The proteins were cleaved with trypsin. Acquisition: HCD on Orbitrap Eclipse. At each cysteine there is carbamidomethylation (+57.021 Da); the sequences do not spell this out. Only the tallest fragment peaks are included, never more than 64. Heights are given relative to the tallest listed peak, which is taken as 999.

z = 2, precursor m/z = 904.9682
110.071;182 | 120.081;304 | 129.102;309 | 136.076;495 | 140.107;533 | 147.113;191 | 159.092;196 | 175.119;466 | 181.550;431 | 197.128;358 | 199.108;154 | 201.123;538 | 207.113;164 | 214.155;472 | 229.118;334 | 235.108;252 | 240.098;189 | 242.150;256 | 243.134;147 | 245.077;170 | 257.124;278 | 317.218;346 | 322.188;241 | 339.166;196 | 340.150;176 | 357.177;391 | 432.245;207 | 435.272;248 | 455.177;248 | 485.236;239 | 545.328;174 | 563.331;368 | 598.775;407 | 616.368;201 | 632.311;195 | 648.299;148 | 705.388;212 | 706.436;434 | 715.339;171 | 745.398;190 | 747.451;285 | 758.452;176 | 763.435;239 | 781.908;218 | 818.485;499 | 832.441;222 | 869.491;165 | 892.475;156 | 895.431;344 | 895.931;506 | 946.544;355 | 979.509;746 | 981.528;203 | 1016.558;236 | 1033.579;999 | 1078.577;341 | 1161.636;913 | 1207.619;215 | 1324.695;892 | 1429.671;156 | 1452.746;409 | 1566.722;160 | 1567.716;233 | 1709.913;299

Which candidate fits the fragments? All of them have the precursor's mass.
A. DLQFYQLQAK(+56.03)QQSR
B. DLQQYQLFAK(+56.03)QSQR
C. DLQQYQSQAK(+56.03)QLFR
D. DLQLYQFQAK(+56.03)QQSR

C, i.e. DLQQYQSQAK(+56.03)QLFR. b and y ion matches: 4 for A, 9 for B, 15 for C and 4 for D.

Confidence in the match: fairly high
Assigned peaks: 120.08: immonium F, 136.08: immonium Y, 175.12: y(1), 201.12: a(2), 214.16: int. LQ-CO, 229.12: b(2), 242.15: int. LQ, 257.12: int. QQ, 322.19: y(2), 339.17: b(3)-H2O, 340.15: b(3)-NH3, 357.18: b(3), 435.27: y(3), 485.24: b(4), 563.33: y(4), 648.30: b(5), 747.45: y(5), 781.91: y(12)-H2O^2, 818.49: y(6), 946.54: y(7), 1016.56: y(8)-NH3, 1033.58: y(8), 1161.64: y(9), 1324.70: y(10), 1452.75: y(11)